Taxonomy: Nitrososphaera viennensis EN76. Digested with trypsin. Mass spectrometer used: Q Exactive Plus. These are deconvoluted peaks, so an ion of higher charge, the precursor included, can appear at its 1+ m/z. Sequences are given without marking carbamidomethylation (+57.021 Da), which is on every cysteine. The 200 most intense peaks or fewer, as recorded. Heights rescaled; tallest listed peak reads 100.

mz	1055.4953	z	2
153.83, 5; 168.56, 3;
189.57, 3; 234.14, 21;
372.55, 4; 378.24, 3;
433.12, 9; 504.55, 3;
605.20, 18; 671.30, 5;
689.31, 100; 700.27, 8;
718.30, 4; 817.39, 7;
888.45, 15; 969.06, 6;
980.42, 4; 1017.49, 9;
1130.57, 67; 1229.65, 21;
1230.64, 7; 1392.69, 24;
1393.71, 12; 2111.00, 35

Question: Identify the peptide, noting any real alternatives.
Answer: ATSDDDIYVLEAKPQDDSK
Match probability: 0.99
Other contenders: nothing close

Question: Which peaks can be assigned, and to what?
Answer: 234.14 -> y2; 433.12 -> SDDD internal; 605.20 -> b6; 671.30 -> y6-H2O; 689.31 -> y6; 700.27 -> b7-H2O; 718.30 -> b7; 817.39 -> y7; 888.45 -> y8; 980.42 -> b9; 1017.49 -> y9; 1130.57 -> y10; 1229.65 -> y11; 1392.69 -> y12

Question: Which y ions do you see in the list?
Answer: y2, y6, y7, y8, y9, y10, y11 and y12.